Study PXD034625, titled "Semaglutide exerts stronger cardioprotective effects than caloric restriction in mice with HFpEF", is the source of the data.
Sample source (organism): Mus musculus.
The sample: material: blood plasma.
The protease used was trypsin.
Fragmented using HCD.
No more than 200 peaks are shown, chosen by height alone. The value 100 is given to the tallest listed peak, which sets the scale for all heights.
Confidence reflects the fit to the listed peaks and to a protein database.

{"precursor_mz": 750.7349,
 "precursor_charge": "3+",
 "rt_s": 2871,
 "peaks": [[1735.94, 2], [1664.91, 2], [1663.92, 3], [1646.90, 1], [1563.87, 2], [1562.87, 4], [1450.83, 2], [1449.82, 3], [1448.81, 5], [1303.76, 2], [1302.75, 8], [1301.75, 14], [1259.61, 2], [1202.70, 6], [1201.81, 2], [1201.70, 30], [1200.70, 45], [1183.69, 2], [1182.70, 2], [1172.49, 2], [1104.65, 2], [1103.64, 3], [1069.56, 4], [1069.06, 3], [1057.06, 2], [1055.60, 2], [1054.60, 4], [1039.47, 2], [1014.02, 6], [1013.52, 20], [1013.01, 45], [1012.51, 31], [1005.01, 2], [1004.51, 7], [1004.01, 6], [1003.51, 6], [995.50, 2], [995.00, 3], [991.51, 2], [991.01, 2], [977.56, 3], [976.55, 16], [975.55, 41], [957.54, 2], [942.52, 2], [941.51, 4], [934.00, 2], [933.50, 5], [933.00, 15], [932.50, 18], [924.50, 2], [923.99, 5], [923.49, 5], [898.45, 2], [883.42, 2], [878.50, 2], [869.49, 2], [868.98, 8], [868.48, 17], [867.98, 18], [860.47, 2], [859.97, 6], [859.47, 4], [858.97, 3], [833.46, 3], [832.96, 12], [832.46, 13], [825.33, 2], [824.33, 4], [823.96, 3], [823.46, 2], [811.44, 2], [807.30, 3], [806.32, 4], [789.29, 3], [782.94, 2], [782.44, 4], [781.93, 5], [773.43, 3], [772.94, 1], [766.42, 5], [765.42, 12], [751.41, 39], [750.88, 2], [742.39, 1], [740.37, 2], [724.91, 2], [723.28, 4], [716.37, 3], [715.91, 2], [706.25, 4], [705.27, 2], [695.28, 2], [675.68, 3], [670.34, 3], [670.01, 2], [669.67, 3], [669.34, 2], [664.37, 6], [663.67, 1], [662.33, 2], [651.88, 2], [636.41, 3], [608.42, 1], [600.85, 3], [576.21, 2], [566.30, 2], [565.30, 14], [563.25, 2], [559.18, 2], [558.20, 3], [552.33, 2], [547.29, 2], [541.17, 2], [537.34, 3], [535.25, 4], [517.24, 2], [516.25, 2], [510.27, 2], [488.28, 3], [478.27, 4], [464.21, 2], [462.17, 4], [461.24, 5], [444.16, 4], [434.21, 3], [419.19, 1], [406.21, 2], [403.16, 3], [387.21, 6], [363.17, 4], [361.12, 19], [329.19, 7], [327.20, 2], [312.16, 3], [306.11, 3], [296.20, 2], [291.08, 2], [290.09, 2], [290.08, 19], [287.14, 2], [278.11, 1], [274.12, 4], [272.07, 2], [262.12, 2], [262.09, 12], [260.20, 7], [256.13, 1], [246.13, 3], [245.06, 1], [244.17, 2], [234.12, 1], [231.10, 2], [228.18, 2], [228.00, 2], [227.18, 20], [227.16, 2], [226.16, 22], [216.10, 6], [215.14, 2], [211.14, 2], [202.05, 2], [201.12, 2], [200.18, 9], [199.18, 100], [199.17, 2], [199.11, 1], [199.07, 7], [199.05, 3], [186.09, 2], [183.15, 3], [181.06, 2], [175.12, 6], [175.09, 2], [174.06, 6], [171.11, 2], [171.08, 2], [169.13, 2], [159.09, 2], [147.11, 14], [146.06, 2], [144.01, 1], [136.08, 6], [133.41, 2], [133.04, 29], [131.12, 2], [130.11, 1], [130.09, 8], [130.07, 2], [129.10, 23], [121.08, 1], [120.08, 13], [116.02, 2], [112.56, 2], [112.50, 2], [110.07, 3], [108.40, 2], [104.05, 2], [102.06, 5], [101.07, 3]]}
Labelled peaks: 102.06 is immonium E, 120.08 is immonium F, 121.08 is immonium F iso1, 129.10 is y1-H2O, 130.09 is y1-NH3, 130.11 is y1-H2O iso1, 133.04 is immonium C(cam), 147.11 is y1, 159.09 is immonium W, 171.11 is int(TP-CO), 183.15 is int(PI-CO), 199.11 is int(TP), 199.18 is a2, 200.18 is a2 iso1, 201.12 is int(TV), 211.14 is int(PI), 215.14 is int(IT), 216.10 is int(TN), 226.16 is int(PK), 227.16 is int(PK) iso1, 227.18 is b2, 228.18 is b2 iso1, 234.12 is int(NF-CO), 246.13 is int(IC[Carbamidomethyl]-CO), 260.20 is y2, 262.09 is int(C[Carbamidomethyl]E-CO), 262.12 is int(NF), 272.07 is int(C[Carbamidomethyl]E-H2O), 274.12 is int(IC[Carbamidomethyl]), 278.11 is int(SW[Dioxidation]-CO), 287.14 is int(ATN), 290.08 is int(C[Carbamidomethyl]E), 291.08 is int(C[Carbamidomethyl]E) iso1, 306.11 is int(SW[Dioxidation]), 327.20 is int(TPK), 361.12 is int(C[Carbamidomethyl]EA), 363.17 is int(TNF), 387.21 is b3, 403.16 is int(IC[Carbamidomethyl]E), 419.19 is int(SW[Dioxidation]L), 434.21 is int(ATNF), 461.24 is y3-NH3, 462.17 is int(C[Carbamidomethyl]EAT), 464.21 is int(TNFT), 478.27 is y3, 488.28 is y8^2+, 516.25 is b4, 537.34 is int(PKPIT), 547.29 is y4-H2O, 552.33 is y9^2+, 565.30 is y4, 566.30 is y4 iso1, 600.85 is y10^2+, 636.41 is int(PKPITV), 664.37 is y5, 715.91 is y12-H2O^2+, 724.91 is y12^2+, 765.42 is y6, 766.42 is y6 iso1, 772.94 is y13-H2O^2+, 781.93 is y13^2+, 782.44 is y13^2+ iso1, 782.94 is y13^2+ iso2, 823.46 is y14-H2O^2+, 823.96 is y14-H2O^2+ iso1, 832.46 is y14^2+, 832.96 is y14^2+ iso1, 833.46 is y14^2+ iso2, 858.97 is y15-H2O^2+, 859.47 is y15-H2O^2+ iso1, 859.97 is y15-H2O^2+ iso2, 860.47 is y15-H2O^2+ iso3, 867.98 is y15^2+, 868.48 is y15^2+ iso1, 868.98 is y15^2+ iso2, 869.49 is y15^2+ iso3, 878.50 is y7, 923.49 is y16-H2O^2+, 923.99 is y16-H2O^2+ iso1, 924.50 is y16-H2O^2+ iso2, 932.50 is y16^2+, 933.00 is y16^2+ iso1, 933.50 is y16^2+ iso2, 934.00 is y16^2+ iso3, 957.54 is y8-H2O, 975.55 is y8, 976.55 is y8 iso1, 977.56 is y8 iso2, 1003.51 is y17-H2O^2+, 1004.01 is y17-H2O^2+ iso1, 1004.51 is y17-H2O^2+ iso2, 1005.01 is y17-H2O^2+ iso3, 1012.51 is y17^2+, 1013.01 is y17^2+ iso1, 1013.52 is y17^2+ iso2, 1014.02 is y17^2+ iso3, 1069.06 is y18^2+, 1069.56 is y18^2+ iso1, 1103.64 is y9, 1104.65 is y9 iso1, 1182.70 is y10-H2O, 1200.70 is y10, 1201.70 is y10 iso1, 1202.70 is y10 iso2, 1301.75 is y11, 1302.75 is y11 iso1, 1303.76 is y11 iso2, 1448.81 is y12, 1562.87 is y13, 1563.87 is y13 iso1, 1663.92 is y14, 1664.91 is y14 iso1
Call: LIC[Carbamidomethyl]EATNFTPKPITVSW[Dioxidation]LK 0.90
Formula: C103H164N24O30S
Theoretical neutral mass: 2249.1766 Da
Error: +2.8 ppm
Matched intensity: 79%
Protein: Immunoglobulin heavy constant mu (Ighm, P01872)
Stretches of unproven order: none